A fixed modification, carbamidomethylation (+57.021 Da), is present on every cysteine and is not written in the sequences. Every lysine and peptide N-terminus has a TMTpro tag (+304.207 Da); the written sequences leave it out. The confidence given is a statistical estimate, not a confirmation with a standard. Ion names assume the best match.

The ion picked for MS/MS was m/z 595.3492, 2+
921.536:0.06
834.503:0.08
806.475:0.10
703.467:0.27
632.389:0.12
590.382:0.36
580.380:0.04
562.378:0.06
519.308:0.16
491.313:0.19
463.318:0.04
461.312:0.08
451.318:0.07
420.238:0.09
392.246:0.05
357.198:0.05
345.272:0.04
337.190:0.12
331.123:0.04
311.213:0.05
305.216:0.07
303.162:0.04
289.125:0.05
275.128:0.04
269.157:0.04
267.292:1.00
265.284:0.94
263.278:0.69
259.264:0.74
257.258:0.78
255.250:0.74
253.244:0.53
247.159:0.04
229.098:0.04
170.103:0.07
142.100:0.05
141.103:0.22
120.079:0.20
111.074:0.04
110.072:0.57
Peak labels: [(269.16, "y2 +HL"), (392.25, "b1 +S"), (491.31, "b2 +V"), (590.38, "b3 +V"), (703.47, "b4 +L"), (834.50, "b5 +M"), (921.54, "b6 +S"), (463.32, "a2"), (110.07, "immonium H"), (305.22, "tag ion"), (111.07, "immonium H iso1")]
Suggested sequence: SVVLMSHL
Confidence in the match: 0.75
Lower-ranked matches: anything else [0.25]

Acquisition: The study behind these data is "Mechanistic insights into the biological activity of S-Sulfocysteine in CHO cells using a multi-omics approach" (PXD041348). Sample organism: Cricetulus griseus. Sample details: run type: fraction series; strain: CHO-K1 GS; material: cells; extract: tryptic peptides, high pH reversed-phase fraction; fraction: fraction 3. Cleaved with trypsin. Tandem mass spectra were obtained on timsTOF Pro.